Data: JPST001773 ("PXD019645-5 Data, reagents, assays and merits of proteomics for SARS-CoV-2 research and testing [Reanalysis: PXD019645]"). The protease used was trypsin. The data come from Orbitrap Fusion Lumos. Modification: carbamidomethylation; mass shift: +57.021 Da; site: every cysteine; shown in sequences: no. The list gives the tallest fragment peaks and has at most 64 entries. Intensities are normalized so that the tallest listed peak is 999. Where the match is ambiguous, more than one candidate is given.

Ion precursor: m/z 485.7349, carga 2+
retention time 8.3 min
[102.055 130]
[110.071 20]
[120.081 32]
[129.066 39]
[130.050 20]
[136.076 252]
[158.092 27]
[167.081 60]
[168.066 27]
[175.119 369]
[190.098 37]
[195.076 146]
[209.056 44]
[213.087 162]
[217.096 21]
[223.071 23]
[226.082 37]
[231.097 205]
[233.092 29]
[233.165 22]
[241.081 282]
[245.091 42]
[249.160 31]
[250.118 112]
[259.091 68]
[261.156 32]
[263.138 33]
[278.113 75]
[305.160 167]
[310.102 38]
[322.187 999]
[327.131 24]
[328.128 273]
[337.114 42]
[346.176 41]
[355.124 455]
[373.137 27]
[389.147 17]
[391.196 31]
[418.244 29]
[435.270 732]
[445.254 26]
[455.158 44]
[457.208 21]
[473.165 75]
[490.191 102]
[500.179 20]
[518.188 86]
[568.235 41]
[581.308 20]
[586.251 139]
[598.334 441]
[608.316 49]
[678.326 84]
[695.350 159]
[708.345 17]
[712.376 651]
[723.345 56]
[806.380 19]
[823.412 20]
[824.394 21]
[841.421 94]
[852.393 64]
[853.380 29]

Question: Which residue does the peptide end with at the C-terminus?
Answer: Arginine, written R.

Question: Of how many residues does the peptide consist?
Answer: Residues: 7.

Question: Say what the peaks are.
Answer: 175.119 -> y1 +R, 322.187 -> y2 +F, 435.270 -> y3 +I, 598.334 -> y4 +Y, 712.376 -> y5 +N, 841.421 -> y6 +E, 259.091 -> b2 +EE, 373.137 -> b3 +N, 158.092 -> y1-NH3, 305.160 -> y2-NH3, 418.244 -> y3-NH3, 581.308 -> y4-NH3, 695.350 -> y5-NH3, 823.412 -> y6-H2O, 824.394 -> y6-NH3, 241.081 -> b2-H2O, 355.124 -> b3-H2O, 518.188 -> b4-H2O, 102.055 -> a1, 231.097 -> a2, 250.118 -> int. NY-CO, 278.113 -> int. NY, 391.196 -> int. NYI, 120.081 -> immonium F, 136.076 -> immonium Y

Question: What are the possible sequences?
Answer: EENYIFR [99%]

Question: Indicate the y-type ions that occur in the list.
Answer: y1, y2, y3, y4, y5 and y6.

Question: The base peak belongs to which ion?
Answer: Ion: y2. m/z: 322.187. Corresponds to the last 2 residues (FR), charge 1+.

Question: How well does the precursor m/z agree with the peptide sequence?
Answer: We calculate m/z 485.7351, so the error is -0.4 ppm.

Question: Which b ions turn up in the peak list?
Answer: b2 and b3.